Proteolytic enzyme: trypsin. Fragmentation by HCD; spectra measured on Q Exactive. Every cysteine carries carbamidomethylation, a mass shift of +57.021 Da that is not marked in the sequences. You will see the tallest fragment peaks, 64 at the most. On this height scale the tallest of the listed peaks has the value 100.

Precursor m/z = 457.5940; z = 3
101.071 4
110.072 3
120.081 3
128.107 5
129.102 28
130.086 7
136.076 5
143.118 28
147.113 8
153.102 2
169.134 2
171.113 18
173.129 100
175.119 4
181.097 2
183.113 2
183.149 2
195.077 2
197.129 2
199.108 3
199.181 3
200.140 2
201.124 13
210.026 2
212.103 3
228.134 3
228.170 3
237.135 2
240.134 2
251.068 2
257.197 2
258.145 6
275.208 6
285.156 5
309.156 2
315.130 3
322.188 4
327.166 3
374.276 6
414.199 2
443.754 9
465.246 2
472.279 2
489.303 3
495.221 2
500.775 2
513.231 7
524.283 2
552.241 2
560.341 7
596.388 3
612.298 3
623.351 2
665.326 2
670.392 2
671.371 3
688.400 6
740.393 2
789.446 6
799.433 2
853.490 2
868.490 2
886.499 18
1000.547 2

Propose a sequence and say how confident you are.
SLGLNPTQADVKK
Conf.: 99%

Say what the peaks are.
m/z 101.071: imm(Q)
m/z 129.102: y1-H2O
m/z 130.086: y1-NH3
m/z 143.118: internal LG-CO
m/z 147.113: y1
m/z 171.113: internal LG
m/z 173.129: a2
m/z 181.097: internal PT-H2O
m/z 183.113: b2-H2O
m/z 199.108: internal PT
m/z 200.140: internal LN-CO
m/z 201.124: b2
m/z 212.103: internal NP
m/z 228.134: internal LN
m/z 228.170: internal VK
m/z 240.134: b3-H2O
m/z 257.197: y2-H2O
m/z 258.145: b3
m/z 275.208: y2
m/z 285.156: internal GLN
m/z 309.156: internal PTQ-H2O
m/z 315.130: internal QAD
m/z 327.166: internal PTQ
m/z 374.276: y3
m/z 414.199: internal QADV
m/z 443.754: y8^2
m/z 472.279: y4-NH3
m/z 489.303: y4
m/z 500.775: y9^2
m/z 513.231: internal PTQAD
m/z 560.341: y5
m/z 612.298: internal PTQADV
m/z 670.392: y6-H2O
m/z 671.371: y6-NH3
m/z 688.400: y6
m/z 789.446: y7
m/z 868.490: y8-H2O
m/z 886.499: y8
m/z 1000.547: y9

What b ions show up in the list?
b2 and b3.

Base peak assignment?
m/z: 173.129 | Ion: a2 | Description: the first 2 residues (SL), charge 1+, minus CO

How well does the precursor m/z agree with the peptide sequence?
Error +2.7 ppm vs. calculated m/z 457.5928.